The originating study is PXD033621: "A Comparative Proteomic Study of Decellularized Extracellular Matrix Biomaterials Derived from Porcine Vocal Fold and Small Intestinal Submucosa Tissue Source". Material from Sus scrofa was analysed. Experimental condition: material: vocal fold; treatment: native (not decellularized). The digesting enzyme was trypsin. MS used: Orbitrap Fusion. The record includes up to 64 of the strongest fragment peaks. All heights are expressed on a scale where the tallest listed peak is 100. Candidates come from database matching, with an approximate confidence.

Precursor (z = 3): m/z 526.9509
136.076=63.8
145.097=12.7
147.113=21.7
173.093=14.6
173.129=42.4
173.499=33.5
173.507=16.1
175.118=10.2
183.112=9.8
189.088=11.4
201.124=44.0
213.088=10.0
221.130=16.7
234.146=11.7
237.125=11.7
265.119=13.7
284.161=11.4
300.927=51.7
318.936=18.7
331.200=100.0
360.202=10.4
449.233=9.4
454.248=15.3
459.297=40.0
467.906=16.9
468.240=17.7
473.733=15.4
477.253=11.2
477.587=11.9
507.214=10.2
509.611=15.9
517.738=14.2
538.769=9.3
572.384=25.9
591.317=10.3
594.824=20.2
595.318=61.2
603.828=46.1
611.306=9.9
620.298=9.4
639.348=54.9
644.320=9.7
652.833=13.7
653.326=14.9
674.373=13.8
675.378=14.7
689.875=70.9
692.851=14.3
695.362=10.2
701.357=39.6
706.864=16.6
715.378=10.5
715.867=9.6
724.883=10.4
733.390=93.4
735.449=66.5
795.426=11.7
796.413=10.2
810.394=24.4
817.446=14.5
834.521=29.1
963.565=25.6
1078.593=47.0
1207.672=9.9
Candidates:
#1 ISTAQDEVYLKPSK | 99%
Modified residues: none
Formula: C70H115N17O24
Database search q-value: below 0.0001
Neutral mass: 1577.831 Da
Interpreted peaks:
136.076: immonium Y
145.097: int TA-CO
147.113: y1
173.093: int TA
173.129: a2
183.112: b2-H2O
189.088: int ST
201.124: b2
234.146: y2
284.161: b3-H2O
331.200: y3
459.297: y4
507.214: int DEVY
572.384: y5
594.824: y10-H2O 2+
595.318: y10-NH3 2+
603.828: y10 2+
639.348: y11 2+
689.875: y12 2+
724.883: y13-NH3 2+
733.390: y13 2+
735.449: y6
834.521: y7
963.565: y8
1078.593: y9